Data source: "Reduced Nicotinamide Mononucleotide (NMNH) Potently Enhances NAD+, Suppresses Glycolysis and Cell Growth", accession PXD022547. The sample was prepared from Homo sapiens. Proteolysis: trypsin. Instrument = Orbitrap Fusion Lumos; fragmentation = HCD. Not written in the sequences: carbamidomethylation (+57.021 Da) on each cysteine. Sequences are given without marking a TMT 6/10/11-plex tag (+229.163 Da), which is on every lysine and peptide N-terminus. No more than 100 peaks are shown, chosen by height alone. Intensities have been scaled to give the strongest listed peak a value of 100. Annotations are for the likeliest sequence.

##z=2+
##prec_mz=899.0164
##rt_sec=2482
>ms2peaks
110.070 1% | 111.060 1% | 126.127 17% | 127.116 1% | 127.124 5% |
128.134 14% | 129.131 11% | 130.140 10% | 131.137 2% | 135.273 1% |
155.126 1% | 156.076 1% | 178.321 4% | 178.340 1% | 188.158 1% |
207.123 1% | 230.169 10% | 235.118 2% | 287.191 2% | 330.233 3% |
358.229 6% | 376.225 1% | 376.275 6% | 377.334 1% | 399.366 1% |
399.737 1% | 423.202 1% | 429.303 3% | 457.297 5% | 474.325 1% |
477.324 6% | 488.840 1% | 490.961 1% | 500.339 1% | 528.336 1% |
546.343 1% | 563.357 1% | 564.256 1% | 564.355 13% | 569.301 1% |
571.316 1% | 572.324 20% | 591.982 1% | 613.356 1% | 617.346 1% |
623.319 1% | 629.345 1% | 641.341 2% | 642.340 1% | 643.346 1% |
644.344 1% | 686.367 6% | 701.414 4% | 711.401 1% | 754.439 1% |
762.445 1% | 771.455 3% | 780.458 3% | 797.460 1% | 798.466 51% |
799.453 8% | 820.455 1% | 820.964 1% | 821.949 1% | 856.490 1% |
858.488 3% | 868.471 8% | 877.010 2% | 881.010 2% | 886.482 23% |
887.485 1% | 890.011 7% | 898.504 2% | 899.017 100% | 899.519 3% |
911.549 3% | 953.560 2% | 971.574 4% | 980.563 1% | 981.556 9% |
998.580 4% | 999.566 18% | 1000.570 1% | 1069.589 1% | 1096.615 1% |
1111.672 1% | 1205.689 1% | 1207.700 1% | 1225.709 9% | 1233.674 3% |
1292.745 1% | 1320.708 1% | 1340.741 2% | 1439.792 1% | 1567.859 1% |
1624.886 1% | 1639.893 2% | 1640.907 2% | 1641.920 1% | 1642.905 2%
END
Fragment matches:
m/z 110.070: imm. H
m/z 126.127: reporter ion
m/z 127.124: reporter ion
m/z 128.134: reporter ion
m/z 129.131: reporter ion
m/z 130.140: reporter ion
m/z 131.137: reporter ion
m/z 207.123: PH-CO internal
m/z 230.169: cleaved tag
m/z 235.118: PH internal
m/z 287.191: b1+
m/z 330.233: a2+
m/z 358.229: b2+
m/z 376.275: y1+
m/z 429.303: a3+
m/z 457.297: b3+
m/z 477.324: y2+
m/z 546.343: y3-H2O+
m/z 564.355: y3+
m/z 572.324: b4+
m/z 613.356: y10++
m/z 617.346: b11++
m/z 629.345: b5+
m/z 686.367: b6+
m/z 701.414: y4+
m/z 711.401: y12-H2O++
m/z 771.455: a7+
m/z 780.458: y5-H2O+
m/z 798.466: y5+
m/z 799.453: b7+
m/z 858.488: a8+
m/z 868.471: b8-H2O+
m/z 886.482: b8+
m/z 887.485: b8+ 13C
m/z 890.011: precursor-H2O++
m/z 899.017: precursor++
m/z 899.519: precursor++ 13C
m/z 911.549: y6+
m/z 971.574: a9+
m/z 980.563: y7-H2O+
m/z 981.556: b9-H2O+
m/z 998.580: y7+
m/z 999.566: b9+
m/z 1000.570: b9+ 13C
m/z 1096.615: b10+
m/z 1111.672: y8+
m/z 1205.689: a11+
m/z 1207.700: y10-H2O+
m/z 1225.709: y10+
m/z 1233.674: b11+
m/z 1320.708: b12+
m/z 1340.741: y11+
m/z 1439.792: y12+
Candidate: GAVDGGLSIPHSTK
Confidence: firm
Mods: only the fixed ones
Chemical formula: C73[13C]8H135N19[15N]2O24
Precursor error: -0.9 ppm
Share of listed intensity explained: 90%
Bonds covered: 13 of 13
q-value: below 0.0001
Source protein: Large ribosomal subunit protein uL18 (RPL5, P46777)
Residues: 165-178
Stretches of unproven order: none